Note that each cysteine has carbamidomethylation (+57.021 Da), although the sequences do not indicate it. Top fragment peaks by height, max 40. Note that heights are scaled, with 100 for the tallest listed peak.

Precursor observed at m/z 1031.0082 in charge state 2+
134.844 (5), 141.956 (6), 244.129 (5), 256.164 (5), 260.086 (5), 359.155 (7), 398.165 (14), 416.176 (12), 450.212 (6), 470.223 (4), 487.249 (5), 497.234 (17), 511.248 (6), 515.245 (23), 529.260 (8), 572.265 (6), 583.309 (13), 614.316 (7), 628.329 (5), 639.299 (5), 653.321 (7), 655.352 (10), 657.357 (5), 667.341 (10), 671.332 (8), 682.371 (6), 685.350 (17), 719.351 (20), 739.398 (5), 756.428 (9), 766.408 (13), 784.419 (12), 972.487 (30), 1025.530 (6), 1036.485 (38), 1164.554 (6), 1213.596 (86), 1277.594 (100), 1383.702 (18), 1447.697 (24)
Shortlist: {"VGVSGDVGLP[+15.9949]GAP[+15.9949]GFP[+15.9949]GVAGM[+15.9949]R": "low"}
Assigned peaks:
m/z 1277.594: y13
m/z 1213.596: y13-CH4SO
m/z 1036.485: y10
m/z 972.487: y10-CH4SO
m/z 1447.697: y15
m/z 515.245: b6
m/z 719.351: y7
m/z 1383.702: y15-CH4SO
m/z 497.234: b6-H2O
m/z 766.408: b9-H2O
m/z 784.419: b9
m/z 655.352: y7-CH4SO
m/z 756.428: a9
m/z 671.332: b8
m/z 614.316: b7
m/z 653.321: b8-H2O
m/z 359.155: int. VSGD
m/z 450.212: y4
m/z 1164.554: y12
m/z 1025.530: b12
m/z 244.129: int. GVS
m/z 639.299: y13^2+
m/z 260.086: int. SGD
m/z 487.249: a6
m/z 256.164: b3

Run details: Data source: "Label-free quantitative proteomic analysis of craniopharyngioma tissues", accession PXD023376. Sample source (organism): Homo sapiens. Proteins were proteolysed with trypsin. For these measurements the instrument was Q Exactive Plus and fragmentation was done by HCD.